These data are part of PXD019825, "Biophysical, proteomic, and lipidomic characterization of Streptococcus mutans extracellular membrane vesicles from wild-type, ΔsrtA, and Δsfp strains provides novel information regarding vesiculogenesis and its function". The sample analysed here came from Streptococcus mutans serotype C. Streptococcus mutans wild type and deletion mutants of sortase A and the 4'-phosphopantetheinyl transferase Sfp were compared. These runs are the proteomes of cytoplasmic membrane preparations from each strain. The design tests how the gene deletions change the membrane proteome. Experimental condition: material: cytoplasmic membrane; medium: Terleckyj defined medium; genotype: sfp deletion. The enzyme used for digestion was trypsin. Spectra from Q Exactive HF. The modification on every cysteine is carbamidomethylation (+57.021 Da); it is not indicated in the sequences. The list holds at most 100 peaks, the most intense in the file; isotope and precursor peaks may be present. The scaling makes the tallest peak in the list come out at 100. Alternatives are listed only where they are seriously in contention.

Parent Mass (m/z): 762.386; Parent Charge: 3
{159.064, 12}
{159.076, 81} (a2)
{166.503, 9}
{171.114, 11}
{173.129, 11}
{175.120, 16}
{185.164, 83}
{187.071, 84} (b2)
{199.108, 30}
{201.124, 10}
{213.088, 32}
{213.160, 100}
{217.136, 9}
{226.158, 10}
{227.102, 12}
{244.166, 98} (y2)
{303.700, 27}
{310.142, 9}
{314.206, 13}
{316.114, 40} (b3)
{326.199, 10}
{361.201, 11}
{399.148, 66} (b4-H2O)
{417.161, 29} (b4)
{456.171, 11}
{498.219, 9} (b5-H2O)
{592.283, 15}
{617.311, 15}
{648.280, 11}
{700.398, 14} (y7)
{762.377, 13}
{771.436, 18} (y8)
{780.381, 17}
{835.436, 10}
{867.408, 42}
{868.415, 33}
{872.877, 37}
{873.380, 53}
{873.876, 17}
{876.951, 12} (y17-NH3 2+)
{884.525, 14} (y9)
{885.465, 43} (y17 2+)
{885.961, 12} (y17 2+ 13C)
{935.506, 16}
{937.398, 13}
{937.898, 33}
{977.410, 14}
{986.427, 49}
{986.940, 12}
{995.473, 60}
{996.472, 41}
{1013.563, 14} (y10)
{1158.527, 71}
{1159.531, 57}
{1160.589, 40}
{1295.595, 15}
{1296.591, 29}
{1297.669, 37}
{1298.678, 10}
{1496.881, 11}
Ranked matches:
1. DAETVTADGKHFELAANIGTPK	fairly high, 90%
Modifications: none
Formula: C99H157N27O35
Theoretical neutral mass: 2284.1335 Da
Share of listed intensity explained: 31%
Bond coverage: 9 of 21
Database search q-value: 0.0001
Protein: Phosphoenolpyruvate-protein phosphotransferase (ptsI, P45595)
Species: Streptococcus mutans
Neutral mass: 2284.136 Da
Stretches of unproven order: D1-A2, T6-F12, A16-T20, P21-K22
Apparently also in the isolation window: VLTPEGGDGYHYQSYQQWR [z=3] - y1 175.120, b2 213.160, b3 314.206, y2 361.201, y4 617.311, y5 780.381, y6 867.408, y7 995.473, y8 1158.527, y9 1295.595